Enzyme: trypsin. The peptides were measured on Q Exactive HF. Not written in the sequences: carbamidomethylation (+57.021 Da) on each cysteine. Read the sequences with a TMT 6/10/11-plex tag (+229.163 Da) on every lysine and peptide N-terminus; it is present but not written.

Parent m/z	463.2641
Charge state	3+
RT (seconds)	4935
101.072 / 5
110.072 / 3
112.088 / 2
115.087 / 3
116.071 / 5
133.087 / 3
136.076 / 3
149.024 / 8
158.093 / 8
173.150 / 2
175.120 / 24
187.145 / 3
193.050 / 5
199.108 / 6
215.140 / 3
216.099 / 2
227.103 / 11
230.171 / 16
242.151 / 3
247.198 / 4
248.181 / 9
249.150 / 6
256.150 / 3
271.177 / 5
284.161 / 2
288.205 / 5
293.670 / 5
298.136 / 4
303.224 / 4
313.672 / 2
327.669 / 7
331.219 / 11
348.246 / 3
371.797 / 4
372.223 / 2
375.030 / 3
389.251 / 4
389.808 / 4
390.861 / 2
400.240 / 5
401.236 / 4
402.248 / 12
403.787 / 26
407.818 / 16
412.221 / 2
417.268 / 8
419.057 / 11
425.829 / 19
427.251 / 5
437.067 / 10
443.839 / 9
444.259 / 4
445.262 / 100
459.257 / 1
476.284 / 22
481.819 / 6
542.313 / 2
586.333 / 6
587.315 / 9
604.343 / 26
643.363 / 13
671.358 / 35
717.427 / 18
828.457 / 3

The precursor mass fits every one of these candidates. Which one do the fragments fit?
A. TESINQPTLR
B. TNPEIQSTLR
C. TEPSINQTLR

B, namely TNPEIQSTLR.

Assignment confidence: 0.99
Fragment ions: 101.072 is Imm-Q | 112.088 is Imm-R-NH3 | 158.093 is y_1-NH3 | 175.120 is y_1 | 187.145 is internal TL-CO | 199.108 is internal PE-CO | 215.140 is internal TL | 216.099 is internal QS | 227.103 is internal PE | 230.171 is tag ion | 242.151 is internal IQ | 271.177 is y_2-NH3 | 288.205 is y_2 | 293.670 is y_5-H2O++ | 303.224 is a_1 | 331.219 is b_1 | 372.223 is y_3-NH3 | 389.251 is y_3 | 417.268 is a_2 | 427.251 is b_2-H2O | 445.262 is b_2 | 459.257 is y_4-NH3 | 476.284 is y_4 | 542.313 is b_3 | 586.333 is y_5-H2O | 587.315 is y_5-NH3 | 604.343 is y_5 | 643.363 is a_4 | 671.358 is b_4 | 717.427 is y_6 | 828.457 is y_7-H2O